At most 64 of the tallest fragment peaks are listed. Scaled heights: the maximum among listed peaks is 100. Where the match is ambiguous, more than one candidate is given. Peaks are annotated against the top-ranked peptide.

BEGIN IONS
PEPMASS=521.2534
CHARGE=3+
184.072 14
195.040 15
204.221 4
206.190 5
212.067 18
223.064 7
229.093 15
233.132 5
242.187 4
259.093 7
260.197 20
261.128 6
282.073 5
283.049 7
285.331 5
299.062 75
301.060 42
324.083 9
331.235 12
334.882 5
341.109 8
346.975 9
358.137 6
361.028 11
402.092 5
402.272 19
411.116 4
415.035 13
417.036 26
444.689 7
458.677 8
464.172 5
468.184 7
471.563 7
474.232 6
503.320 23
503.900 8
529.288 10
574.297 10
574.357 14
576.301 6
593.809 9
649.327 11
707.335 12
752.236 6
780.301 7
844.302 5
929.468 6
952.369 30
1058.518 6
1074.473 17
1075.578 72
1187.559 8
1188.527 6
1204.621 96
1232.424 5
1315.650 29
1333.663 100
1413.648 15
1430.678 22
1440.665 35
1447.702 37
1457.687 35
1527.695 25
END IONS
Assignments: 260.197 is y2 +LK, 331.235 is y3 +A, 402.272 is y4 +A, 503.320 is y5 +T, 574.357 is y6 +A, 1075.578 is y10, 1204.621 is y11 +E, 1333.663 is y12 +E, 1447.702 is y13 +N, 229.093 is b2 +NN, 358.137 is b3 +E, 242.187 is y2-H2O, 529.288 is y10-H2O 2+, 593.809 is y11-H2O 2+, 1315.650 is y12-H2O, 1430.678 is y13-NH3, 212.067 is b2-NH3, 341.109 is b3-NH3, 259.093 is int EE
Assignment: NNEESREEATAALK
Chance of being right: 0.99
Mods: none
Elemental formula: C62H104N20O27
Share of listed intensity explained: 48%
Bonds covered: 9 of 13
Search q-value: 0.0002
Measured neutral mass: 1560.738 Da
Residues whose order the peaks leave open: S5-E8, L13-K14

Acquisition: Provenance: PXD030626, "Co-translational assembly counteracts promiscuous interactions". The material is from Saccharomyces cerevisiae. Conditions of this sample: material: affinity pull-down eluate. Enzymatic digestion was performed using trypsin. Mass spectrometer: Orbitrap Fusion Lumos. The peak lists were processed by MaxQuant, which moves fragments of known charge to their 1+ m/z.